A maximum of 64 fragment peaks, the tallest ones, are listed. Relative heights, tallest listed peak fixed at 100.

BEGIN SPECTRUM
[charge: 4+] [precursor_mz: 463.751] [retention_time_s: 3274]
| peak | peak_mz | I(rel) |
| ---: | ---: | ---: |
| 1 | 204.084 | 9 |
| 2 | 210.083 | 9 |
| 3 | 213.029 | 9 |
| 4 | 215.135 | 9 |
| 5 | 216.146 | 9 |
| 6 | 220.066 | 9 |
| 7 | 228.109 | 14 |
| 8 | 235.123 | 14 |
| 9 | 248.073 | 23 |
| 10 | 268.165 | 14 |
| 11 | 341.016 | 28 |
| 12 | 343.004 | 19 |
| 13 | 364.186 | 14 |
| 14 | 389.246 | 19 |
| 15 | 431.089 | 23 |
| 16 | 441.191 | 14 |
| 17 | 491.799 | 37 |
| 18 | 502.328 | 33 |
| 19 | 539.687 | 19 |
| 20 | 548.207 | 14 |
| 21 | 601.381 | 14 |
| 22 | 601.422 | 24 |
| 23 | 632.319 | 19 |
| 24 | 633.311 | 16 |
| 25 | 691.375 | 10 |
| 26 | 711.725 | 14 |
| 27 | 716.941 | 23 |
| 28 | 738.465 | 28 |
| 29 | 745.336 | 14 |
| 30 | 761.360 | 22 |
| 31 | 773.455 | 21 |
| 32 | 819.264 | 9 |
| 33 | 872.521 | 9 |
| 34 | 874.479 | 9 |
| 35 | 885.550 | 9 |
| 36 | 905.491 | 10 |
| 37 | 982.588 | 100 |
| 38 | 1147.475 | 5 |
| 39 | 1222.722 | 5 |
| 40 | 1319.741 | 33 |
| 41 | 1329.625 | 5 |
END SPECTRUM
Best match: SC[+57.0215]ATIVTHPFHVITLR [90%]
Mods: carbamidomethylation on C2
Chemical formula: C83H134N24O22S
Explained intensity: 41%
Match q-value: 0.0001
Neutral mass: 1850.975 Da
Residues the ladder does not order: S1-C2, A3-I5, T7-H8, P9-F10, H11-V12, T14-R16
Ions assigned:
982.588	y8
491.799	y8²⁺
502.328	y4
1319.741	y11
738.465	y6
248.073	b2
632.319	b6
389.246	y3
874.479	y15-NH3²⁺

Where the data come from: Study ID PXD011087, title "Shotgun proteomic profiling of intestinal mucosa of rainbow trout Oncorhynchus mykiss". Taxonomy: Oncorhynchus mykiss. Posterior intestinal mucosa scraped, pooled from 3 fish, lysed in urea/thiourea/CHAPS buffer, FASP digestion with trypsin/Lys-C, iRT peptides spiked; microflow C18 LC on TripleTOF 5600+, information-dependent acquisition (Top-40) for library, SWATH for quantification. The sample: material: posterior intestinal mucosa; treatment: Yersinia ruckeri biotype 1 (CSF007-82) bath exposure; time: 3 days post exposure; extract: FASP tryptic digest. The proteins underwent trypsin digestion. The spectra were recorded on TripleTOF 5600.